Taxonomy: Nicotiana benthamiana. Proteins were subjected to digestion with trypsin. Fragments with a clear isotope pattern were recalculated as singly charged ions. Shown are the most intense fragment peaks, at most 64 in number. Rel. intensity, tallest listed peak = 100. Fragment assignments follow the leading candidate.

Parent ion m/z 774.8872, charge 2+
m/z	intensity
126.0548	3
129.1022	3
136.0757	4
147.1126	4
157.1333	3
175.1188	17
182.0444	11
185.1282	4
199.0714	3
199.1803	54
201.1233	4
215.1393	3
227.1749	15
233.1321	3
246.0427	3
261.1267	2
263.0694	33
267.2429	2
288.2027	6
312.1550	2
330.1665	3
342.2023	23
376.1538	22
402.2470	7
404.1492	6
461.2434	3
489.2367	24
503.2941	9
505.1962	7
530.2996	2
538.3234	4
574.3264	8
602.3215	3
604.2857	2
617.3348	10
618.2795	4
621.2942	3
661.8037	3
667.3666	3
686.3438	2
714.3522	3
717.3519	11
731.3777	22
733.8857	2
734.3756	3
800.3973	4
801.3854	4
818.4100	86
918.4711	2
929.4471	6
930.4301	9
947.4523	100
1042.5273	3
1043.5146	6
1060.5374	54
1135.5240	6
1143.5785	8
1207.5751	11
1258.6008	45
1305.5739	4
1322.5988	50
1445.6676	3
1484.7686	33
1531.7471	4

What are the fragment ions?
175.1188 -> y1, 199.1803 -> a2, 227.1749 -> b2, 233.1321 -> int. M(ox)L-CO, 261.1267 -> int. M(ox)L, 263.0694 -> int. DM(ox), 288.2027 -> y2, 312.1550 -> int. LES-H2O, 330.1665 -> int. LES, 342.2023 -> b3, 376.1538 -> int. IDM(ox), 402.2470 -> y3, 461.2434 -> a4, 489.2367 -> b4, 503.2941 -> y4, 505.1962 -> int. DM(ox)LE, 538.3234 -> b5-CH4SO, 574.3264 -> a5, 602.3215 -> b5, 604.2857 -> y10(2+), 617.3348 -> y5, 661.8037 -> y11(2+), 667.3666 -> b6-CH4SO, 714.3522 -> y6-NH3, 801.3854 -> y7-NH3, 929.4471 -> y8-H2O, 930.4301 -> y8-NH3, 947.4523 -> y8, 1042.5273 -> y9-H2O, 1043.5146 -> y9-NH3, 1060.5374 -> y9, 1143.5785 -> y10-CH4SO, 1207.5751 -> y10, 1258.6008 -> y11-CH4SO, 1305.5739 -> y11-NH3, 1322.5988 -> y11

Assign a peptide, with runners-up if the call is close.
1) LIDM(ox)LESNNTNLR (prob. 0.99)